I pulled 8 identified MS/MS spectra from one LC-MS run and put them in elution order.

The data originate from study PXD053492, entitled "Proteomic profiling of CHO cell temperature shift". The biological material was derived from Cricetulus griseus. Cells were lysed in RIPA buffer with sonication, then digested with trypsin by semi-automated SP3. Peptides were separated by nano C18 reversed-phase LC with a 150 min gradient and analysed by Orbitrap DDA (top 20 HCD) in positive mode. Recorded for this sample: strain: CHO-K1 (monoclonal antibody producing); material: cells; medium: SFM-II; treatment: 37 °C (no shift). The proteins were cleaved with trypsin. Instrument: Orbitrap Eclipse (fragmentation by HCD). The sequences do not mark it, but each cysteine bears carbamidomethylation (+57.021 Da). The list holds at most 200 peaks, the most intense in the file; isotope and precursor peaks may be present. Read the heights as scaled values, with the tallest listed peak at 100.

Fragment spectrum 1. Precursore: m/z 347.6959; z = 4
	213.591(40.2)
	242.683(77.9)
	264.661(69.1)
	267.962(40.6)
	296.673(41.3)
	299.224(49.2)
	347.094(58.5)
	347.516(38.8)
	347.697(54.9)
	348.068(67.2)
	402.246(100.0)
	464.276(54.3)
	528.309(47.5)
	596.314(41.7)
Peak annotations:
y4	402.246
b4	464.276
b5++ +Q	296.673
a3	299.224
prec++++	347.697
Call: RGLHQVTGHGGLR
Chance of being right: 0.90

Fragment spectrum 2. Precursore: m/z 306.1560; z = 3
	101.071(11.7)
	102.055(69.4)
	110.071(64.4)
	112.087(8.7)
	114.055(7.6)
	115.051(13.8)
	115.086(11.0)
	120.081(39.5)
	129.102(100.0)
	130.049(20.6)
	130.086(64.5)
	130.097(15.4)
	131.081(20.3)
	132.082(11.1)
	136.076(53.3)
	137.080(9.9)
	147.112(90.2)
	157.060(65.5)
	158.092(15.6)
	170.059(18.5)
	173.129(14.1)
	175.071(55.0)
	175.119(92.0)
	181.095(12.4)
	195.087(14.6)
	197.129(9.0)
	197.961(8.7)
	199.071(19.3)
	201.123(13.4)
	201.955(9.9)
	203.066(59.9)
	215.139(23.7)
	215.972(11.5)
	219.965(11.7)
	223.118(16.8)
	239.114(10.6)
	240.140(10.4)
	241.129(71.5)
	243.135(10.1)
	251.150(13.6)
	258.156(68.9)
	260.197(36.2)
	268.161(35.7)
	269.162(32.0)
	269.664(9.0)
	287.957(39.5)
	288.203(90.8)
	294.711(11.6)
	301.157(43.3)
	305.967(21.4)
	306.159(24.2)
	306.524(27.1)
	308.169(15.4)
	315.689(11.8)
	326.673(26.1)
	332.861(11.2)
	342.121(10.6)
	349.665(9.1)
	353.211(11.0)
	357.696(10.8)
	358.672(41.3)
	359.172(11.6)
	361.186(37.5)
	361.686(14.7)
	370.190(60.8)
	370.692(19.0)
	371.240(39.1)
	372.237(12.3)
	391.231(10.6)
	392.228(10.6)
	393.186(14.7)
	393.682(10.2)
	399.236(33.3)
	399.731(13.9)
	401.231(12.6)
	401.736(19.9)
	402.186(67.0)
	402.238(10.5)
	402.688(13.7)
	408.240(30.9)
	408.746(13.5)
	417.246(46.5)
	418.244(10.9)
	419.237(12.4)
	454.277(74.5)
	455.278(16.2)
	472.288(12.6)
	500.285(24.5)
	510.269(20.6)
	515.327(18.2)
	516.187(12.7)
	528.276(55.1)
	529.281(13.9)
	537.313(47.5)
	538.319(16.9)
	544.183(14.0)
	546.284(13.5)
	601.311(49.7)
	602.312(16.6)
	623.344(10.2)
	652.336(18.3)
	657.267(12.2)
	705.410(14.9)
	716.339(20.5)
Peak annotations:
y1 +K	147.112
y2 +L	260.197
y4 +GH	454.277
y5 +M(+15.99)	601.311
y5++	301.157
y6 +D	716.339
y6++	358.672
y7++ +S	402.186
b2 +IS	201.123
b6	657.267
y1-H2O	129.102
y1-NH3	130.086
y5-CH4SO	537.313
y5-CH4SO++	269.162
y6-CH4SO	652.336
y6-CH4SO++	326.673
y6-H2O++	349.665
y7-CH4SO++	370.190
y7-H2O++	393.186
a2	173.129
prec+++	306.159
internal-GHL	308.169
internal-M(+15.99)GH	342.121
Imm-H	110.071
y5-CH4SO++ 13C	269.664
y6++ 13C	359.172
y7-CH4SO++ 13C	370.692
y7++ 13C	402.688
y4 13C	455.278
y5-CH4SO 13C	538.319
y5 13C	602.312
Call: ISDM(+15.99)GHLK
Chance of being right: 0.99
Likely co-fragmented peptide: TRLEEIR (3+, m/z 306.18): y1 175.119, b2 258.156, y2 288.203, b3 371.240, y3 417.246, b4 500.285, y4 546.284

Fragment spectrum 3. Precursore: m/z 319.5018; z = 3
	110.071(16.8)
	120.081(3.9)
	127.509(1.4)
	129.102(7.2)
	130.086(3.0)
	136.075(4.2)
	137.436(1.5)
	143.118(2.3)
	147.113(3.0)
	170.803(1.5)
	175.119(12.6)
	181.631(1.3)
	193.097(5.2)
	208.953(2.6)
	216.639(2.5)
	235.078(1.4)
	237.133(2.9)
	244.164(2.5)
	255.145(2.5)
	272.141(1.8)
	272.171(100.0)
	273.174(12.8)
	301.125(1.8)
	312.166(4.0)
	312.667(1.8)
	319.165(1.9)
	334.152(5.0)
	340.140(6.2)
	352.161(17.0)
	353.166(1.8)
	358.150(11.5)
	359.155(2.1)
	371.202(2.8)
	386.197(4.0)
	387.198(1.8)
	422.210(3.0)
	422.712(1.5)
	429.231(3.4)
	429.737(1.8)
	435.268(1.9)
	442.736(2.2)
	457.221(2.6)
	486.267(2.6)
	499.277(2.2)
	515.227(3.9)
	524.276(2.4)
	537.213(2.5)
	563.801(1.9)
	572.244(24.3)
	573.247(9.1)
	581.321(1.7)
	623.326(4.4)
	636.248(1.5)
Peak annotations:
y1 +R	175.119
y2 +P	272.171
y4 +VD	486.267
y5 +H	623.326
y5++	312.166
y7++ +GY	422.210
y2-NH3	255.145
a2	143.118
internal-HV	237.133
internal-HVD	352.161
internal-GYH	358.150
internal-GYHV	457.221
internal-YHVD	515.227
Imm-H	110.071
Imm-Y	136.075
y2 13C	273.174
y5++ 13C	312.667
internal-HVD 13C	353.166
internal-GYH 13C	359.155
y7++ 13C	422.712
Call: LGYHVDPR
Chance of being right: 0.99

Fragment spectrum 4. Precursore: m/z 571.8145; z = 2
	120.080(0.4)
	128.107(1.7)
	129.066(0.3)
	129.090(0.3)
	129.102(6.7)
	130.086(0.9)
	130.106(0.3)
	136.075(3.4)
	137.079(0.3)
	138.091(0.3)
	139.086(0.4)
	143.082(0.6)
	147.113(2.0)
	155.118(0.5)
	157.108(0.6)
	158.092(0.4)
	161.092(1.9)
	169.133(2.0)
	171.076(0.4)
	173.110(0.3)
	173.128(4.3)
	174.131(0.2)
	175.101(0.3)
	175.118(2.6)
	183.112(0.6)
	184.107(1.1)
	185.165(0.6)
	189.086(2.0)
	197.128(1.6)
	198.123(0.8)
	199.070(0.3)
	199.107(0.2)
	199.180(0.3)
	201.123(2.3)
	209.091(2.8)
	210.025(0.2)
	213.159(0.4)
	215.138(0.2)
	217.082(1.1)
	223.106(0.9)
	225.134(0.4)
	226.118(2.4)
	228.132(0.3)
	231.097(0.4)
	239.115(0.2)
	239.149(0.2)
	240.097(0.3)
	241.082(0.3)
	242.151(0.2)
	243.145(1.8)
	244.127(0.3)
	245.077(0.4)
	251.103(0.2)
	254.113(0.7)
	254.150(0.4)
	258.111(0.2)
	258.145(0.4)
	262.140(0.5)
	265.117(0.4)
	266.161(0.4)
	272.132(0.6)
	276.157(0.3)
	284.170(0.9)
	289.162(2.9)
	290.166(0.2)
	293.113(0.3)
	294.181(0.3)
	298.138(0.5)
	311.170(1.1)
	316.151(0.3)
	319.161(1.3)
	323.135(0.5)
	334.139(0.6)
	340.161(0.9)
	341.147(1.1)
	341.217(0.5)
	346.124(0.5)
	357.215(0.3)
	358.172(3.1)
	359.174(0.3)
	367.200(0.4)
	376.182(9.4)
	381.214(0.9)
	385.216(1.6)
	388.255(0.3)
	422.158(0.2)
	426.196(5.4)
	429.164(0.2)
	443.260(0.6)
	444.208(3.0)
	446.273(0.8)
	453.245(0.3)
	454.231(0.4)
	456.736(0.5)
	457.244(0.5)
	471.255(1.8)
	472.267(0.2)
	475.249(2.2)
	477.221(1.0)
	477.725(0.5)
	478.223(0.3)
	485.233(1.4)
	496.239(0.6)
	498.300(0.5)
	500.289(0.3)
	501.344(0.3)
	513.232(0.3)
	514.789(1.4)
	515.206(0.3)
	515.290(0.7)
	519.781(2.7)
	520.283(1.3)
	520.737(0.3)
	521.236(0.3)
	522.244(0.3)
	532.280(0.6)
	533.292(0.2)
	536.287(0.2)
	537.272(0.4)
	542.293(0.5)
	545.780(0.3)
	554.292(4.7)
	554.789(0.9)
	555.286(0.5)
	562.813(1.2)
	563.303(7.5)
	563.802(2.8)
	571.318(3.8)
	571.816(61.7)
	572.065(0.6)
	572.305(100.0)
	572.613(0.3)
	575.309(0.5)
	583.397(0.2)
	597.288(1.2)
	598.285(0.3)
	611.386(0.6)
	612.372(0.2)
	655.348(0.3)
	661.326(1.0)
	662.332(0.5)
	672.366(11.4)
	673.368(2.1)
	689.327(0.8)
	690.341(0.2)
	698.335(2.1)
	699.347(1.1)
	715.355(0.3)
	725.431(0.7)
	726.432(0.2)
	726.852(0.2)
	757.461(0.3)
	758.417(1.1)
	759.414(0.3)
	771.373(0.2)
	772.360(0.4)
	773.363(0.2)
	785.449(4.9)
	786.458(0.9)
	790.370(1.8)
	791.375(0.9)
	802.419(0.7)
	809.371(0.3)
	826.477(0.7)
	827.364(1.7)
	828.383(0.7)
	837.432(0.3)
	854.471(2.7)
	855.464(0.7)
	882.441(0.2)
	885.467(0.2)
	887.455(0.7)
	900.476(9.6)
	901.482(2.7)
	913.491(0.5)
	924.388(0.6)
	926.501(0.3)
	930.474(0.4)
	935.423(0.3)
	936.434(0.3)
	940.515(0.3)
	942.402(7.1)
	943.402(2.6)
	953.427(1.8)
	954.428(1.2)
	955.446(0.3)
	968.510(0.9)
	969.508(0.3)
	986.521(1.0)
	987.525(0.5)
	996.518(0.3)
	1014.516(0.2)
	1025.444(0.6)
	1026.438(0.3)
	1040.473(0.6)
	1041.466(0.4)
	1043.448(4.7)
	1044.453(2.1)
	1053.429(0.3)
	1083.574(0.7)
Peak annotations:
y1 +R	175.118
y2 +N	289.162
y6	758.417
y7 +E	887.455
y8 +V	986.521
b3 +RVE	385.216
b4 +L	498.300
b5 +L	611.386
b6 +N	725.431
b7 +E	854.471
b8 +N	968.510
y1-H2O	157.108
y1-NH3	158.092
y2-NH3	272.132
y4-NH3++	258.111
b2-NH3	239.149
b7-NH3	837.432
a7	826.477
a8	940.515
prec-H2O++	562.813
prec-NH3++	563.303
prec++	571.816
y2 13C	290.166
prec-NH3++ 13C	563.802
b6 13C	726.432
y6 13C	759.414
b8 13C	969.508
y8 13C	987.525
Call: RVELLNENR
Chance of being right: 0.90
Likely co-fragmented peptide: NKDLPESALR (2+, m/z 571.81): b2 243.145, b3 358.172, y4 446.273, b4 471.255, y5 575.309, y6 672.366, y7 785.449, y8 900.476

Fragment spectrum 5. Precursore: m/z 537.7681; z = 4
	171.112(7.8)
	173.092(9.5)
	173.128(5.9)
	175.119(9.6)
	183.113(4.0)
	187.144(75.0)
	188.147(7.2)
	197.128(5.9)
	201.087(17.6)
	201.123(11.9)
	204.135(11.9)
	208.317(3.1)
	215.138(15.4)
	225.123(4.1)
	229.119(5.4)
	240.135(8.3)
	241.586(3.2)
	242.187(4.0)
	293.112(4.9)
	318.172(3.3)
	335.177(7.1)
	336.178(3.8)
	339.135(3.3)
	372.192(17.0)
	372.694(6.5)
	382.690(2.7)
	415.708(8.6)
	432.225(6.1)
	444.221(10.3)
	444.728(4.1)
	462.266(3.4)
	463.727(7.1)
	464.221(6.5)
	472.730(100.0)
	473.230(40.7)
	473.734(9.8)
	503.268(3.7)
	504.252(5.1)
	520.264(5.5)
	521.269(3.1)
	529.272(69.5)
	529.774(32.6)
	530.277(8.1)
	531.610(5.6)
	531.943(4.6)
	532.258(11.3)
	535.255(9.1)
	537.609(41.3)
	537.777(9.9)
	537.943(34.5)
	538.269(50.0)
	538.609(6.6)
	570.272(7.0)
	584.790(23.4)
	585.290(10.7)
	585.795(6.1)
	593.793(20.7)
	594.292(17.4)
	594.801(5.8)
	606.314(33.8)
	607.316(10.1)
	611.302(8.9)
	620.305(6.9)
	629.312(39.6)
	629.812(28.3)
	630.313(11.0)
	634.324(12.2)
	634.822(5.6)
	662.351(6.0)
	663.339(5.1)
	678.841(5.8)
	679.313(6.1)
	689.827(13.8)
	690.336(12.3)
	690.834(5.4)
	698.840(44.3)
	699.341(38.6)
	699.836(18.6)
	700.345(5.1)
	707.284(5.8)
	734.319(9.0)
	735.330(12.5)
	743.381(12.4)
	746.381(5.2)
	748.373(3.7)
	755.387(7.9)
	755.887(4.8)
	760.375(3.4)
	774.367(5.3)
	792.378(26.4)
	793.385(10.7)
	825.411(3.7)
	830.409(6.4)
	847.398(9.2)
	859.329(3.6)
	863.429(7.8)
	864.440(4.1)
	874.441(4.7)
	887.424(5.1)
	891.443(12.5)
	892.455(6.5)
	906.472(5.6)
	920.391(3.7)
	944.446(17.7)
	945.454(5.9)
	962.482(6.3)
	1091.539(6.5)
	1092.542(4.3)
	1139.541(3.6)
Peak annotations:
y1 +R	175.119
y4 +TSV	462.266
y6 +GS	606.314
y7 +H	743.381
y7++	372.192
y8 +S	830.409
y8++	415.708
y9 +G	887.424
y9++	444.221
y10 +G	944.446
y10++	472.730
y11++ +L	529.272
y12++ +E	593.793
y13++ +A	629.312
y14++ +V	678.841
b2 +IK	242.187
b5 +EEY	663.339
b6 +E	792.378
b7 +V	891.443
b8 +A	962.482
b9 +E	1091.539
y10-H2O++	463.727
y10-NH3++	464.221
y11-H2O++	520.264
y12-H2O++	584.790
y13-H2O++	620.305
b6-H2O	774.367
internal-VA	171.112
internal-AE-CO	173.092
internal-AE	201.087
internal-EV-CO	201.123
internal-EV	229.119
internal-EY	293.112
y7++ 13C	372.694
y10++ 13C	473.230
y10++ 13C2	473.734
y11++ 13C	529.774
y11++ 13C2	530.277
y12-H2O++ 13C	585.290
y12-H2O++ 13C2	585.795
y12++ 13C	594.292
y6 13C	607.316
y13++ 13C	629.812
y13++ 13C2	630.313
b6 13C	793.385
y10 13C	945.454
b9 13C	1092.542
Call: IKEEYEVAELGGSHGSTSVR
Chance of being right: 0.99
Likely co-fragmented peptide: TIEKFEKEAAEMGK (3+, m/z 537.61): y2 204.135, b2 215.138, y3 335.177, y5 535.255, y7 735.330, y8 863.429, y10 1139.541

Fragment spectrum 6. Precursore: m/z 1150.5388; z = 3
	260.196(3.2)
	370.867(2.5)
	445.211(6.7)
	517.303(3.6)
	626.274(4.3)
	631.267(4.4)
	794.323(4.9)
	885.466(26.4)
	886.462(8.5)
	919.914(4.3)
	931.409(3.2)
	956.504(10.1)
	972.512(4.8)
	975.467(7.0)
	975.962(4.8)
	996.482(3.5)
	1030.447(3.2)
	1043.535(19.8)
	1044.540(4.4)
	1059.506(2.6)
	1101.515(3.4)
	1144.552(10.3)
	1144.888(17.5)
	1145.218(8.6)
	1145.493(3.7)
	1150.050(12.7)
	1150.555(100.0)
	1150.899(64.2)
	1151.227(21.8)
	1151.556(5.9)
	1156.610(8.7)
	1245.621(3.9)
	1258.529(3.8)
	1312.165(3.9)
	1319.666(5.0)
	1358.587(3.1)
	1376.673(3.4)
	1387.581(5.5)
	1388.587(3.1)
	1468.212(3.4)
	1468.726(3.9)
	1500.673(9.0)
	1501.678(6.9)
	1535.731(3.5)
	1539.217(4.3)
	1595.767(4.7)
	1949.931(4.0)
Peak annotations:
y2 +IK	260.196
y5 +AGE	517.303
y9	885.466
y10 +A	956.504
y11 +S	1043.535
y12 +L	1156.610
y13 +Y	1319.666
y15 +SE	1535.731
y19	1949.931
y19++	975.467
b9	1030.447
b11 +DL	1258.529
b12 +E	1387.581
b13 +L	1500.673
y9 13C	886.462
y19++ 13C	975.962
y11 13C	1044.540
b12 13C	1388.587
b13 13C	1501.678
Call: QEAESQEEVDLELPSTESEYLSAPEAAAGEIK
Chance of being right: 0.90

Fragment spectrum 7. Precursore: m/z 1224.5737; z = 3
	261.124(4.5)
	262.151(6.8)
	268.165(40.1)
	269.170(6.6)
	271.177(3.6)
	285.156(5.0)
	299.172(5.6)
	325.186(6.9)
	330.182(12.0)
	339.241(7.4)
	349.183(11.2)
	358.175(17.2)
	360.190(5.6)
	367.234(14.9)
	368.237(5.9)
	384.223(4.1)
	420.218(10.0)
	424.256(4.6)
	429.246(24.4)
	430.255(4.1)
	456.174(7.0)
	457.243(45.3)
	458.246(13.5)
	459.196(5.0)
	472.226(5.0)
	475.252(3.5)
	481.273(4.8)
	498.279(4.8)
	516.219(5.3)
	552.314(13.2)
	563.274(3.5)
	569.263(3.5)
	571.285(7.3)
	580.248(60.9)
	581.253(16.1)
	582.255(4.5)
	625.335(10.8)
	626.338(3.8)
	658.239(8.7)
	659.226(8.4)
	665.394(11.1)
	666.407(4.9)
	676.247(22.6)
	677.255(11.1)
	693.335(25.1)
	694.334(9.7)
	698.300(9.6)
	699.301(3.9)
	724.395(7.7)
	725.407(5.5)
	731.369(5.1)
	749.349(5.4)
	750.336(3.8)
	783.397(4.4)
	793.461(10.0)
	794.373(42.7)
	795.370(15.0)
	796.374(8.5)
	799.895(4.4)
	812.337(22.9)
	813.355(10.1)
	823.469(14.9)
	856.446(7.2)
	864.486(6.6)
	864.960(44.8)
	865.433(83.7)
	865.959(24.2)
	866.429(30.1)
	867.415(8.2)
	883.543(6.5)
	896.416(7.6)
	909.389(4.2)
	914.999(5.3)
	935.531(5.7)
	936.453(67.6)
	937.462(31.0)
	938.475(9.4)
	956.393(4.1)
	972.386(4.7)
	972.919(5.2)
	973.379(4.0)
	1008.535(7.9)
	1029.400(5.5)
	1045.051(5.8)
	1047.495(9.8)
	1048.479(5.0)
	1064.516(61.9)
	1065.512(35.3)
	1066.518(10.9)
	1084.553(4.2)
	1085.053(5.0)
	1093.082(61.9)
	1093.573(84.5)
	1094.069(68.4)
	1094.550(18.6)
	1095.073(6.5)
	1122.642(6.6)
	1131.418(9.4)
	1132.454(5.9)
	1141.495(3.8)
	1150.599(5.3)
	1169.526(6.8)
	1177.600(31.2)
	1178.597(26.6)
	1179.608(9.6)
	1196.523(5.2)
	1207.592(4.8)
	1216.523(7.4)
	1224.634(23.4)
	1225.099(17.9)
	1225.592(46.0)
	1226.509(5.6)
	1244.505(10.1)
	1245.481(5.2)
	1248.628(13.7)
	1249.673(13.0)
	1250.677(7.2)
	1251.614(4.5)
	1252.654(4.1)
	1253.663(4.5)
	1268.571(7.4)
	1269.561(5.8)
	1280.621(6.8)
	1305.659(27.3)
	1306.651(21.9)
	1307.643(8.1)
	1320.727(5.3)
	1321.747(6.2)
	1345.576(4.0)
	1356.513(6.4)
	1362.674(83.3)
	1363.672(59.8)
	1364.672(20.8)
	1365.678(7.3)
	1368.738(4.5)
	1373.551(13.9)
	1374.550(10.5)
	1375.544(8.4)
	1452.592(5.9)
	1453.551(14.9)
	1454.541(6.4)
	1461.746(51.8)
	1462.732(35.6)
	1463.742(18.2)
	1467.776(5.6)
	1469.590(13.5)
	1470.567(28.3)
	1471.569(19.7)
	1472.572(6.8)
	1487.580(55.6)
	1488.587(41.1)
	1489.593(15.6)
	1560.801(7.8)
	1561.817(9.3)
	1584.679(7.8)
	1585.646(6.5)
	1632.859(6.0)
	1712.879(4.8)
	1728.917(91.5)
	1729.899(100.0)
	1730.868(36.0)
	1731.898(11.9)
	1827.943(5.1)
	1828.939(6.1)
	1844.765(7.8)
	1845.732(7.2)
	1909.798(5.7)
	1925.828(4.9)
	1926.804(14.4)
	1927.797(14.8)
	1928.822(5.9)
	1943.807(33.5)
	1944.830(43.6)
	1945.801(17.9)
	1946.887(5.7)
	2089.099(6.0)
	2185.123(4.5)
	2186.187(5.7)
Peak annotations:
y2 +SR	262.151
y3 +S	349.183
y4 +A	420.218
y5 +C	580.248
y6 +I	693.335
y7 +T	794.373
y8 +A	865.433
y9 +A	936.453
y10 +Q	1064.516
y11 +L	1177.600
y12 +A	1248.628
y13 +G	1305.659
y14 +G	1362.674
y15 +V	1461.746
y15++	731.369
y16 +V	1560.801
y18 +PA	1728.917
y18++	864.960
y19 +V	1827.943
y22 +PPY	2185.123
y22++	1093.082
b4	459.196
b5 +G	516.219
b6 +C	676.247
b10	1131.418
b11 +L	1244.505
b12 +E	1373.551
b13 +N	1487.580
b16 +PPY	1844.765
b17 +V	1943.807
y10-NH3	1047.495
y18-NH3++	856.446
y22-NH3++	1084.553
b6-H2O	658.239
b6-NH3	659.226
b11-H2O	1226.509
b12-NH3	1356.513
b13-H2O	1469.590
b13-NH3	1470.567
b17-H2O	1925.828
b17-NH3	1926.804
internal-PY	261.124
internal-VPA	268.165
internal-VGGA	285.156
internal-GGAL	299.172
internal-PPY	358.175
internal-PYV	360.190
internal-VPAV	367.234
internal-ALQA	384.223
internal-PAVVG	424.256
internal-PDNE	456.174
internal-PPYV	457.243
internal-PAVVGG	481.273
internal-PPYVPA	625.335
internal-PDNELE	698.300
internal-VPA 13C	269.170
internal-VPAV 13C	368.237
internal-PPYV 13C	458.246
y5 13C	581.253
y5 13C2	582.255
internal-PPYVPA 13C	626.338
b6 13C	677.255
y6 13C	694.334
internal-PDNELE 13C	699.301
y7 13C	795.370
y7 13C2	796.374
y8 13C	866.429
y9 13C	937.462
y10 13C	1065.512
y10 13C2	1066.518
y22-NH3++ 13C	1085.053
y11 13C	1178.597
y11 13C2	1179.608
y14 13C	1363.672
y14 13C2	1364.672
y14 13C3	1365.678
b12 13C	1374.550
b12 13C2	1375.544
b13-NH3 13C	1471.569
b13-NH3 13C2	1472.572
b13 13C	1488.587
b13 13C2	1489.593
y16 13C	1561.817
y19 13C	1828.939
b17-NH3 13C	1927.797
Call: GSQWGCPDNELENPPYVPAVVGGALQAATICASSR
Chance of being right: 0.99

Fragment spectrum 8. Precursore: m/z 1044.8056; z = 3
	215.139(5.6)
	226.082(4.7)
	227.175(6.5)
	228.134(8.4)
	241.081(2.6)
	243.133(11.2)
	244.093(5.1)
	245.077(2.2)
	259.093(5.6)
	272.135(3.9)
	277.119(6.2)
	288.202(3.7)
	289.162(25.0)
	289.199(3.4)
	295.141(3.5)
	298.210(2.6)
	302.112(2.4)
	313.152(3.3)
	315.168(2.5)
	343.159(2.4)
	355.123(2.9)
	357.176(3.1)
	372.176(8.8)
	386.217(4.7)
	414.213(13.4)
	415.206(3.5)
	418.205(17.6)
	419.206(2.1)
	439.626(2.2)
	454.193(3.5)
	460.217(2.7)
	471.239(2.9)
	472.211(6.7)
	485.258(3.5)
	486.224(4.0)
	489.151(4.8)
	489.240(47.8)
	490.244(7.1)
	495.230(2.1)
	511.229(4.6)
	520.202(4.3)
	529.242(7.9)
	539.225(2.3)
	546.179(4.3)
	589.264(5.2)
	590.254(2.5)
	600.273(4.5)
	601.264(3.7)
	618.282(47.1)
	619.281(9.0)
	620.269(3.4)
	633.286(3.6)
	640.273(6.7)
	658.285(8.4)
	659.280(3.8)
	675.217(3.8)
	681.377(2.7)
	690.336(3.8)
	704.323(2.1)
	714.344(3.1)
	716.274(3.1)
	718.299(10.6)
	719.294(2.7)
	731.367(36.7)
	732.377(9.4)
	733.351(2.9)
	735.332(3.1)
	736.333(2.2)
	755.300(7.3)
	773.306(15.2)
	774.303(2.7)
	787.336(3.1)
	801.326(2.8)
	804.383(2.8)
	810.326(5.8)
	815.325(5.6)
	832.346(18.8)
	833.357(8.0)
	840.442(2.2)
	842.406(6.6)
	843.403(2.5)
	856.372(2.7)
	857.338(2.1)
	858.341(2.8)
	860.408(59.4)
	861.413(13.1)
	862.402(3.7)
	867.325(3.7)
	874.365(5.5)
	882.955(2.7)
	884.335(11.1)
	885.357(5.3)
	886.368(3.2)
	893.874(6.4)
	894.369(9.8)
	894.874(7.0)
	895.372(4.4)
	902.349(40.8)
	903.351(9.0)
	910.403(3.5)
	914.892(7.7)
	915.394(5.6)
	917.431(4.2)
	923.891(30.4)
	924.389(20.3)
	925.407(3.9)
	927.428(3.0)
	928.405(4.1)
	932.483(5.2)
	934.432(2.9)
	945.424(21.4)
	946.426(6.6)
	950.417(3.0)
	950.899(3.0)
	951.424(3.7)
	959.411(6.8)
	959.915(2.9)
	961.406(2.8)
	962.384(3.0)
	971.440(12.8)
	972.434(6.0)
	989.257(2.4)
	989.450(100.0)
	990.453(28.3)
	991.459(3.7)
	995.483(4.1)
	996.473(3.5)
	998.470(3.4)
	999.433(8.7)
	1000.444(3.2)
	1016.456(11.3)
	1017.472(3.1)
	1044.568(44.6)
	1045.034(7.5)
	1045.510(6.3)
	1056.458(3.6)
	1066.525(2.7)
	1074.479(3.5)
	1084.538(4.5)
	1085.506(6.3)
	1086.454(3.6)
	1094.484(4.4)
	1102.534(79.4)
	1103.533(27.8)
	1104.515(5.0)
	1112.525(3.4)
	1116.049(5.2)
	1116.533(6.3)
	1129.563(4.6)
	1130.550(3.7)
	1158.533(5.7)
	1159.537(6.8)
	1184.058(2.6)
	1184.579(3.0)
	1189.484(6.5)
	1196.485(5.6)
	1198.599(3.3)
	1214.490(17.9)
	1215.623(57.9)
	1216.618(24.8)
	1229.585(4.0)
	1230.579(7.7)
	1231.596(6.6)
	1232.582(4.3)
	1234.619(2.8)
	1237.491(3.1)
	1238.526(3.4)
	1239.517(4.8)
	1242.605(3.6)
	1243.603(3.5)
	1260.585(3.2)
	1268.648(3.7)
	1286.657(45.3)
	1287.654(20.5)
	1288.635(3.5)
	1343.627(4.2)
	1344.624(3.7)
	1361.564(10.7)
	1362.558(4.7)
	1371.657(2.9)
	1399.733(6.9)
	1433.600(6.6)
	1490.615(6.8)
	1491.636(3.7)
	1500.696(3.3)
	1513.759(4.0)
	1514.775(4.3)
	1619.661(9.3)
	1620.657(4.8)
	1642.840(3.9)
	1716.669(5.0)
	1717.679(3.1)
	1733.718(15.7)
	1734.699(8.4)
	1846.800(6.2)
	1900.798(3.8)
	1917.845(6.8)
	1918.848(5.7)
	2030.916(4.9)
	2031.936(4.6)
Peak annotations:
y2 +NR	289.162
y3 +E	418.205
y4 +A	489.240
y5 +E	618.282
y6 +I	731.367
y7 +E	860.408
y8 +E	989.450
y8++	495.230
y9 +L	1102.534
y10 +L	1215.623
y11 +A	1286.657
y12 +L	1399.733
y13 +N	1513.759
y14 +E	1642.840
y19++	1116.049
b3 +GGL	228.134
b4 +W	414.213
b5 +D	529.242
b6 +E	658.285
b7 +D	773.306
b8 +E	902.349
b10 +PS	1086.454
b11 +Q	1214.490
b12 +F	1361.564
b13 +E	1490.615
b14 +E	1619.661
b15 +N	1733.718
b16 +L	1846.800
b17 +A	1917.845
b18 +L	2030.916
y2-NH3	272.135
y4-H2O	471.239
y4-NH3	472.211
y5-H2O	600.273
y5-NH3	601.264
y6-NH3	714.344
y6-H2O++	357.176
y7-H2O	842.406
y8-H2O	971.440
y8-H2O++	486.224
y9-H2O	1084.538
y9-NH3	1085.506
y10-NH3	1198.599
y11-H2O	1268.648
y21-NH3++	1229.585
y25-H2O++	1500.696
b5-H2O	511.229
b6-H2O	640.273
b7-H2O	755.300
b8-H2O	884.335
b11-H2O	1196.485
b15-NH3	1716.669
b17-NH3	1900.798
a4	386.217
internal-LE-CO	215.139
internal-EN-H2O	226.082
internal-LL	227.175
internal-EE-H2O	241.081
internal-LE	243.133
internal-EN	244.093
internal-DE	245.077
internal-EE	259.093
internal-FE	277.119
internal-PSQ-H2O	295.141
internal-LAL	298.210
internal-WD	302.112
internal-PSQ	313.152
internal-LEE	372.176
internal-PSQF	460.217
internal-LLEE	485.258
internal-FEEN	520.202
internal-WDED	546.179
internal-PSQFE	589.264
internal-PSQFEE	718.299
y3 13C	419.206
y4 13C	490.244
y5 13C	619.281
b7 13C	774.303
y7-H2O 13C	843.403
y7 13C	861.413
b8 13C	903.351
y8 13C	990.453
y8 13C2	991.459
y9 13C	1103.533
y10 13C	1216.618
y11 13C	1287.654
b12 13C	1362.558
y13 13C	1514.775
b14 13C	1620.657
b15-NH3 13C	1717.679
b17 13C	1918.848
b18 13C	2031.936
Call: GGLWDEDEPSQFEENLALLEEIEAENR
Chance of being right: 0.99